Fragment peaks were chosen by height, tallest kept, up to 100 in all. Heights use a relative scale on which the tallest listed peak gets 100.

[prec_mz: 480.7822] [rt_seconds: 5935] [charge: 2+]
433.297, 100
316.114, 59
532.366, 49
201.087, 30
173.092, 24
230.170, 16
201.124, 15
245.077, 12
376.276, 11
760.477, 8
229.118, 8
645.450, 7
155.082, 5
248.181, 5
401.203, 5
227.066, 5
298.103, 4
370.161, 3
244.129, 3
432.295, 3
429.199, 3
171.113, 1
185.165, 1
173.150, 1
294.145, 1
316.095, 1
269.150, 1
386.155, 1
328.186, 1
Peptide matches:
* AEDLVGK[+229.1629] (prob. 0.98)
Formula: C39[13C]4H74N9[15N]O14 | Calculated mass: 959.5491 Da | Backbone bonds with an ion: 5 of 6 | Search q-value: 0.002
Marked peaks:
ion	m/z
y1	376.276
y2	433.297
y3	532.366
y4	645.450
y5	760.477
b2	201.087
b3	316.114
b4	429.199
b3-H2O	298.103
a2	173.092
a4	401.203
internal DL-CO	201.124
internal ED-H2O	227.066
internal DL	229.118
internal ED	245.077
internal DLV	328.186
intact tag	230.170

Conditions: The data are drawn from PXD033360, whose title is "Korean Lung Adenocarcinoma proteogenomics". Sample from Homo sapiens. Recorded for this sample: material: lung tissue; clinical group: never-smoker lung adenocarcinoma without EGFR or ALK alteration; extract: tryptic peptides, high-pH reversed-phase fraction, global proteome; fraction: 10. The protease used was trypsin. Fragment spectra were generated by HCD and measured on Q Exactive.